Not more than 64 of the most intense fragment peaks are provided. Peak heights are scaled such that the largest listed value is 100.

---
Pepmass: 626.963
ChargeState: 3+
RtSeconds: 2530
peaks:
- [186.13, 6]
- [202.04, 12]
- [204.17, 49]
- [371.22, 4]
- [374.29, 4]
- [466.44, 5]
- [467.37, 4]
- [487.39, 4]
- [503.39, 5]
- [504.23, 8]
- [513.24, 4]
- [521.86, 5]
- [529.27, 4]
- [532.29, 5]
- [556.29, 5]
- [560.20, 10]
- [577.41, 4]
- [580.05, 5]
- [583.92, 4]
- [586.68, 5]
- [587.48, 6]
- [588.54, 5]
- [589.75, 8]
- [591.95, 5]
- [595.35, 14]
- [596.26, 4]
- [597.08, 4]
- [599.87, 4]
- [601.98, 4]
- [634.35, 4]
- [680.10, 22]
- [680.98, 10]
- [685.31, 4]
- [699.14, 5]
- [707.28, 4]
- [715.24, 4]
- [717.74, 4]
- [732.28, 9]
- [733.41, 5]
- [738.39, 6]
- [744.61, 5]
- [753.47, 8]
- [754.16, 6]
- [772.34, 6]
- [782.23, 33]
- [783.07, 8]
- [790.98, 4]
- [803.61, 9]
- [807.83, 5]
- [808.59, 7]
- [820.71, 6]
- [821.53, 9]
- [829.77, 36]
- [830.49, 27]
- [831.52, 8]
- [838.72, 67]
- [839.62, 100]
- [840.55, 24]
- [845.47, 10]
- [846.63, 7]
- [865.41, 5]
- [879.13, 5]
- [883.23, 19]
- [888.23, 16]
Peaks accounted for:
- y2-H2O, 186.13
- b2, 202.04
- y2, 204.17
- b4, 374.29
- y8++, 487.39
- b5-NH3, 504.23
- y14+++, 560.20
- y5, 595.35
- y5 M+1, 596.26
- y11++, 680.10
- y6, 732.28
- y6 M+1, 733.41
- y12++, 753.47
- y13++, 782.23
- b14++, 838.72
- y14++, 839.62
- y7, 845.47
- y7 M+1, 846.63
- y15++, 883.23
Match: NSDGFFTHKLHEFDGK, 0.99
Formula: C85H119N23O26
Bonds covered: 10 of 15
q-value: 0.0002
Residues the ladder does not order: F6-H8, E12-D14, G15-K16

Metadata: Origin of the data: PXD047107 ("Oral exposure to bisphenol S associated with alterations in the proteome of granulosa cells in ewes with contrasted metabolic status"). The origin of the sample is Ovis aries. Protein cleavage by trypsin. The measurements were made on LTQ Orbitrap Velos. Expect fragment mass errors of up to 0.5 m/z.